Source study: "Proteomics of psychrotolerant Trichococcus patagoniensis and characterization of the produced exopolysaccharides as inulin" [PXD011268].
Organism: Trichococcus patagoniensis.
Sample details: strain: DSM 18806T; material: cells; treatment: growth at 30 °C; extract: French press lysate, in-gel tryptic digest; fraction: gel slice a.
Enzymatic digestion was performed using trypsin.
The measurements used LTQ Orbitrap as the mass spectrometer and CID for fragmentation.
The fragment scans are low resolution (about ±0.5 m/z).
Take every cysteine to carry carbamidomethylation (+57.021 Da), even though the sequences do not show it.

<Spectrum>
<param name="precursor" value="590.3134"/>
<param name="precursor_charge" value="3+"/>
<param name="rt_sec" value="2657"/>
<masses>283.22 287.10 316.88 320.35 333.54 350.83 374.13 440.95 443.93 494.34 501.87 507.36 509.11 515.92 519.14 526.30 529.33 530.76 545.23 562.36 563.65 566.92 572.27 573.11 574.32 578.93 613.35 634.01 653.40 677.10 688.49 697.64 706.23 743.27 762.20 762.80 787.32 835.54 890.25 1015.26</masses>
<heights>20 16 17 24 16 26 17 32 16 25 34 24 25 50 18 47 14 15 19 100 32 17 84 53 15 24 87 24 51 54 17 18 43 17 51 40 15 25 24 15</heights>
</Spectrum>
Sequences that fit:
#1 MNIGQVLELHLGM(+15.99)AAR: 99%
Elemental formula: C75H129N23O22S2
Explained intensity: 31%
From protein: DNA-directed RNA polymerase subunit beta (rpoB, A0A2T5IJE2)
Protein's organism: Trichococcus patagoniensis
Neutral mass: 1767.918 Da
Stretches of unproven order: M1-I3, E8-G12, M13-R16
Fragment matches: y9 2+ (507.36) | y10 2+ (563.65) | y11 2+ (613.35) | y12 2+ (677.10) | y13 2+ (706.23) | b12 2+ (653.40) | b5-H2O (526.30) | b14 2+ or y14 2+ (762.20)